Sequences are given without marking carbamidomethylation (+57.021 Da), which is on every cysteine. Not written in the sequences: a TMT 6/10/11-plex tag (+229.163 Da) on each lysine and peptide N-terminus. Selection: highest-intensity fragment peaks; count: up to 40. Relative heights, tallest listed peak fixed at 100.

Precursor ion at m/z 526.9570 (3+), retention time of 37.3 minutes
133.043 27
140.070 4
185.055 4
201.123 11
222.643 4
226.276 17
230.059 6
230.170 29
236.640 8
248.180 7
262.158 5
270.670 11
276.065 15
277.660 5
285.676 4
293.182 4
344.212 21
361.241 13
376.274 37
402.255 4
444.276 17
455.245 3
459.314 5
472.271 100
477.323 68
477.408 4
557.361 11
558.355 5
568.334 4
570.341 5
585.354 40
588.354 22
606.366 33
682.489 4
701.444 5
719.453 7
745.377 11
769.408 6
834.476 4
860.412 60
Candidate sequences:
  NQLCDLETK [very strong]
Intensity explained: 78%
Bonds covered: 8 of 8
From protein: DNA (cytosine-5)-methyltransferase 1 (DNMT1, P26358)
Position in protein: 59-67
What each peak is:
133.043 27 imm(C(cam))
140.070 4 unassigned
185.055 4 unassigned
201.123 11 unassigned
222.643 4 unassigned
226.276 17 unassigned
230.059 6 unassigned
230.170 29 whole tag
236.640 8 unassigned
248.180 7 unassigned
262.158 5 unassigned
270.670 11 unassigned
276.065 15 CD internal
277.660 5 unassigned
285.676 4 unassigned
293.182 4 unassigned
344.212 21 b1
361.241 13 unassigned
376.274 37 y1
402.255 4 unassigned
444.276 17 a2
455.245 3 b2-NH3
459.314 5 y2-H2O
472.271 100 b2
477.323 68 y2
477.408 4 unassigned
557.361 11 a3
558.355 5 unassigned
568.334 4 b3-NH3
570.341 5 unassigned
585.354 40 b3
588.354 22 y3-H2O
606.366 33 y3
682.489 4 unassigned
701.444 5 y4-H2O
719.453 7 y4
745.377 11 unassigned
769.408 6 unassigned
834.476 4 y5
860.412 60 b5

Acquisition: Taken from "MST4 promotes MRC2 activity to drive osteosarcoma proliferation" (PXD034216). Taxonomy: Homo sapiens. Sample conditions: strain: SaOS-2; material: osteosarcoma cells; tmt mix: MST4 overexpression and empty vector control, three replicates each. The digesting enzyme was trypsin. These are HCD spectra acquired on Orbitrap Fusion.